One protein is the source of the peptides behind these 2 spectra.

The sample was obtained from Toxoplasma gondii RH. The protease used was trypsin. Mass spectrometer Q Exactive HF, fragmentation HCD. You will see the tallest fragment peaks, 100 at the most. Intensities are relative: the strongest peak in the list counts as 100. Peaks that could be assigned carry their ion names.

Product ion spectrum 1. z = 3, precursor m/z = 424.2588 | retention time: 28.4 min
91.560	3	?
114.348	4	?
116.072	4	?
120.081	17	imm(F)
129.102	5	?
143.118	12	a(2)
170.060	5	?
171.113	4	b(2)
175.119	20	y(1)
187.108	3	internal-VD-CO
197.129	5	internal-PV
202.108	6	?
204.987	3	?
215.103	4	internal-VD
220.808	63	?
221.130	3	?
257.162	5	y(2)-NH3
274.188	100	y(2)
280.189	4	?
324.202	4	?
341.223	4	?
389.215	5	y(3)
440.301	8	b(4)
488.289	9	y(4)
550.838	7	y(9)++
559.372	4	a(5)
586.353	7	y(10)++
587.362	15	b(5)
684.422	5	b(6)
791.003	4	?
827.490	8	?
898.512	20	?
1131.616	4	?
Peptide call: VALRFPVVDVR (0.99)

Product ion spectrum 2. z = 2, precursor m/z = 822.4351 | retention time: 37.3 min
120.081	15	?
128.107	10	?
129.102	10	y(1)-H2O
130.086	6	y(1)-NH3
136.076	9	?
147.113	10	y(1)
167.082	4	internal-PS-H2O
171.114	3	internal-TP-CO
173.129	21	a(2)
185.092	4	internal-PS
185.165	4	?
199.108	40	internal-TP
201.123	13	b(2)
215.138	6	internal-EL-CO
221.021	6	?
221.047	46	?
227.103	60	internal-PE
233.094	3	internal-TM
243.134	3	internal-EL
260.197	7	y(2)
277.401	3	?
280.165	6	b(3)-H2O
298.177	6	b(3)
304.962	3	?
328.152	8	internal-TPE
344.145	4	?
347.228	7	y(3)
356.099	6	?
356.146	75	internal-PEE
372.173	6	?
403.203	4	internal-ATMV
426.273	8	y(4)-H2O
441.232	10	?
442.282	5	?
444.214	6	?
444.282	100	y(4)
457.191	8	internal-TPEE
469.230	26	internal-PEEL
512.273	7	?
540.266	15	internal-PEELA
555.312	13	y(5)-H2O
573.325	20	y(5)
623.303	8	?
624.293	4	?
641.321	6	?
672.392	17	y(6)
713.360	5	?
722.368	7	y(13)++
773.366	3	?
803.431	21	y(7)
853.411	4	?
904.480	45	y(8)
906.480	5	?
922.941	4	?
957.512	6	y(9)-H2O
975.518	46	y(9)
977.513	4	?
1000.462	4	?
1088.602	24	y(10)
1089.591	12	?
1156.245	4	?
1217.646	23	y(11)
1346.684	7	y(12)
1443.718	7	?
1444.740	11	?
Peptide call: VTPEELATMVEPSLK (0.99)

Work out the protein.
Rhoptry kinase family protein ROP11 (Incomplete catalytic triad) (BN1205_068600, B9Q8A9).

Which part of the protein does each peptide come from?
VTPEELATMVEPSLK (135-149), VALRFPVVDVR (231-241).

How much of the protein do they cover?
Coverage by residue: 26 of 526 (5%).